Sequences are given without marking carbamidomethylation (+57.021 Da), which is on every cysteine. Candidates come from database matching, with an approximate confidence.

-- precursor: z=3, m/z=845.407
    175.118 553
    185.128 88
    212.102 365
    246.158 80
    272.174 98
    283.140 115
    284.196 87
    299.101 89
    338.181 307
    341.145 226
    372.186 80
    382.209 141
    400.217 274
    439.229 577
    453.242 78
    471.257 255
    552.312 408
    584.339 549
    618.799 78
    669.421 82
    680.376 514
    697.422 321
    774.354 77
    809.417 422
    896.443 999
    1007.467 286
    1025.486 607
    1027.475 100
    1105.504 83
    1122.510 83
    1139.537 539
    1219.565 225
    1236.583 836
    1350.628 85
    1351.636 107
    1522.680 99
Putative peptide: GDKVAIIWEGDNPNESEQITYR [99%]
Modified residues: none
Formula: C110H168N30O39
Calculated mass: 2533.2085 Da
Share of listed intensity explained: 93%
Bonds covered: 16 of 21
Source protein: Acetyl-coenzyme A synthetase (acsA, A0A1I7NTU4)
Observed mass: 2533.199 Da
Residues whose order the peaks leave open: G1-V4, W8-E9, G10-D11
Explained peaks:
175.118 y1+
338.181 y2+
439.229 y3+
552.312 y4+
680.376 y5+
809.417 y6+
896.443 y7+
1025.486 y8+
1139.537 y9+
1236.583 y10+
618.799 y10++
1350.628 y11+
1522.680 y13+
400.217 b4+
471.257 b5+
584.339 b6+
697.422 b7+
1007.467 y8-H2O+
1122.510 y9-NH3+
1219.565 y10-NH3+
283.140 b3-H2O+
382.209 b4-H2O+
453.242 b5-H2O+
185.128 int AI
212.102 int NP
284.196 int VAI
341.145 int PNE
1351.636 y11+ 13C

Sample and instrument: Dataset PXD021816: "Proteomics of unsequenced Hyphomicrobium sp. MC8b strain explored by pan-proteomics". Sample species: Hyphomicrobium sp. MC8b. The sample: strain: MC8b; material: cells; medium: mineral minimal medium; time: exponential phase; genome: PRJEB40967. Enzymatic digestion was performed using trypsin. The instrument used was Q Exactive HF.